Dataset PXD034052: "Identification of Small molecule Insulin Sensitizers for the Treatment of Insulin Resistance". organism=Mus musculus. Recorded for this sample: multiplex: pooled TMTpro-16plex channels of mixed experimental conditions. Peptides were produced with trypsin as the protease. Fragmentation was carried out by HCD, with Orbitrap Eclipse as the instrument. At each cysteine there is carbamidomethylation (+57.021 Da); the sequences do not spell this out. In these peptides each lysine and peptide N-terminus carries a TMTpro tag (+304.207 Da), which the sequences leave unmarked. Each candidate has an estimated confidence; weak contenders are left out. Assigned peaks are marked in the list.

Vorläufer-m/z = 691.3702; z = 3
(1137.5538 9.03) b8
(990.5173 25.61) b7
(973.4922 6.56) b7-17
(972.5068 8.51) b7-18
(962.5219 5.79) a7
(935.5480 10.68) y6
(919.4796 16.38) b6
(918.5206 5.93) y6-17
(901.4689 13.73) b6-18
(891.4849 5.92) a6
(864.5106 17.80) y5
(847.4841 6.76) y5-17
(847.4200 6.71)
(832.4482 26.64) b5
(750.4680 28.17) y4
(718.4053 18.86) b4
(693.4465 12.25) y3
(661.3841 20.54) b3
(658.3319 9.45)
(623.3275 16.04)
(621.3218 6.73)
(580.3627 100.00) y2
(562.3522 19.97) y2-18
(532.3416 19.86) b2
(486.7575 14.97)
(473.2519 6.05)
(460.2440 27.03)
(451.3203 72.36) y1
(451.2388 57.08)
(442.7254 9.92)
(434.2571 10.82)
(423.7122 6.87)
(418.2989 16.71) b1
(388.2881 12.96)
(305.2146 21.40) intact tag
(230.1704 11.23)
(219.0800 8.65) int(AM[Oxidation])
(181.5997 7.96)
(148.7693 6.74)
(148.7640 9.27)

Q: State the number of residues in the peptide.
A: 14 residues long.

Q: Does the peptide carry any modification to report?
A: Yes. To be listed: oxidation on M8.

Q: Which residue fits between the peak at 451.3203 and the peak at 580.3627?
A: Taking the difference yields 129.0424, in agreement with glutamate (E), residue mass 129.0426.

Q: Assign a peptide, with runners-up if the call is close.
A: LNEGNSAM[Oxidation]ANGIEK
Chance of being right: 99%

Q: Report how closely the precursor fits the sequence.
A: Expected m/z 691.3694; deviation +1.1 ppm.

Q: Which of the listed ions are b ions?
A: b1, b2, b3, b4, b5, b6, b7 and b8.

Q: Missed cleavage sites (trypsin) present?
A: Zero missed sites.

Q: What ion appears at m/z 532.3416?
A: Identity of m/z 532.3416: b2 - the first 2 residues (LN), charge 1+.